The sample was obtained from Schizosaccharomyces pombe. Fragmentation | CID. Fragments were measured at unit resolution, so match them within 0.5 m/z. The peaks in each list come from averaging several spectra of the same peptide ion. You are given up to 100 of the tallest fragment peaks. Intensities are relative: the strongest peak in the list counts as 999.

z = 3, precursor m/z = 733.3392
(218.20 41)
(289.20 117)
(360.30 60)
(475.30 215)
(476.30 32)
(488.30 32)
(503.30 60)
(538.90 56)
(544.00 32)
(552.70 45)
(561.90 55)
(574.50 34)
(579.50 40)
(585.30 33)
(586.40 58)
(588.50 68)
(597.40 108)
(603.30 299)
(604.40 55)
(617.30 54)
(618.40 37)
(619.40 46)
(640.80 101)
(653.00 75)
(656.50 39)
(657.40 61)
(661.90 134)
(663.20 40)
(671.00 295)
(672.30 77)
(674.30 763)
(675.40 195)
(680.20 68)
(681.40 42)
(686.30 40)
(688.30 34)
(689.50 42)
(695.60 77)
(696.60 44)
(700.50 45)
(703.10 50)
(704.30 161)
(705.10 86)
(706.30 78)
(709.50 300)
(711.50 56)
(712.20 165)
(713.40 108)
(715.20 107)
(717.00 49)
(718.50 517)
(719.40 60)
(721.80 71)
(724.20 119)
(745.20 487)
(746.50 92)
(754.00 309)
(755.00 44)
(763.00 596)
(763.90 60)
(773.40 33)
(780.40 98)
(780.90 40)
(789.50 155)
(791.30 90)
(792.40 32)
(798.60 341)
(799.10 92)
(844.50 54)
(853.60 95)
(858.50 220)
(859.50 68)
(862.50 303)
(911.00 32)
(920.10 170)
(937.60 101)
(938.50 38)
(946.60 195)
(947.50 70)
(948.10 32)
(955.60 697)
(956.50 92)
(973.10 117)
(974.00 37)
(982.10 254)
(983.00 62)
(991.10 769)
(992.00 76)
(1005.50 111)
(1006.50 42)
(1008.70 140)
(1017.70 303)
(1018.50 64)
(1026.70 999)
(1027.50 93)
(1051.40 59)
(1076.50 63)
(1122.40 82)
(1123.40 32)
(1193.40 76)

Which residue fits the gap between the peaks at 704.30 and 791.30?
A difference of 87.00 is observed; it matches serine (S), residue mass 87.03.

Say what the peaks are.
218.20 y2, 289.20 y3, 360.30 y4, 475.30 y5, 476.30 y5 M+1, 488.30 b4, 503.30 y10++, 538.90 y11++, 561.90 b10++, 585.30 y6-H2O, 597.40 b11++, 603.30 y6, 604.40 y6 M+1, 617.30 b5, 661.90 b12-H2O++, 671.00 b12++, 674.30 y7, 675.40 y7 M+1, 686.30 b6-H2O, 704.30 b6, 718.50 b13-H2O++, 745.20 y8, 754.00 b14-H2O++, 763.00 b14++, 789.50 b15-H2O++, 791.30 b7, 792.40 b7 M+1, 798.60 b15++, 853.60 b16-H2O++, 858.50 y9, 859.50 y9 M+1, 862.50 b16++, 920.10 b17++, 946.60 b18-H2O++, 955.60 b18++, 982.10 b19-H2O++, 991.10 b19++, 1005.50 y10, 1006.50 y10 M+1, 1017.70 b20-H2O++, 1026.70 b20++, 1051.40 b9, 1076.50 y11, 1122.40 b10, 1123.40 b10 M+1

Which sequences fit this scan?
1) TDRDESSPYAAM[+15.9949]LAAQDAAAK | very strong, 99%

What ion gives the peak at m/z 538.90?
Assignment for m/z 538.90: y11++, i.e. the last 11 residues (AMLAAQDAAAK), charge 2+.